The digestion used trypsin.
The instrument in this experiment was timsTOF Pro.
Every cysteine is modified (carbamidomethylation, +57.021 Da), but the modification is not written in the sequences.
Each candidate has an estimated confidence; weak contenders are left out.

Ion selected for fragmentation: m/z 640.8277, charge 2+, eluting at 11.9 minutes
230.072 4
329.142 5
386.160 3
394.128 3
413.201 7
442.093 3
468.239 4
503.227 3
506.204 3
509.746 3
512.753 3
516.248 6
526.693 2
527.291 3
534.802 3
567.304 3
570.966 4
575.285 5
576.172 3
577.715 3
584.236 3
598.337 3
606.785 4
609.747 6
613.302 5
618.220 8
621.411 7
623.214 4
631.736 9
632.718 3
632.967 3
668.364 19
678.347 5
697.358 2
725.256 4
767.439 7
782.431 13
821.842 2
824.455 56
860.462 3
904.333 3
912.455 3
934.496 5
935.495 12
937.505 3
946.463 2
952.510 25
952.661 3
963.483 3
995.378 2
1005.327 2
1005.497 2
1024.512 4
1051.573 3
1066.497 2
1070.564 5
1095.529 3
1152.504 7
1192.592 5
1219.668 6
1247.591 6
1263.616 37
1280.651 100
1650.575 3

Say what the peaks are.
{"y_6": 668.364, "y_7": 767.439, "y_8": 824.455, "y_9": 952.510, "y_10": 1051.573, "b_2": 230.072, "b_3": 329.142, "b_10": 1005.497, "y_9-H2O": 934.496, "y_9-NH3": 935.495, "y_9-NH3(2+)": 468.239, "p": 1280.651}

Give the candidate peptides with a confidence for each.
DNVQGVAAIHEK
How sure: confident, 99%
Other possibilities: -

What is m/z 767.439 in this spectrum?
m/z 767.439: y_7, the last 7 residues (VAAIHEK), charge 1+.

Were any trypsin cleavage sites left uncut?
No missed sites.

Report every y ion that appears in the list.
y6, y7, y8, y9 and y10.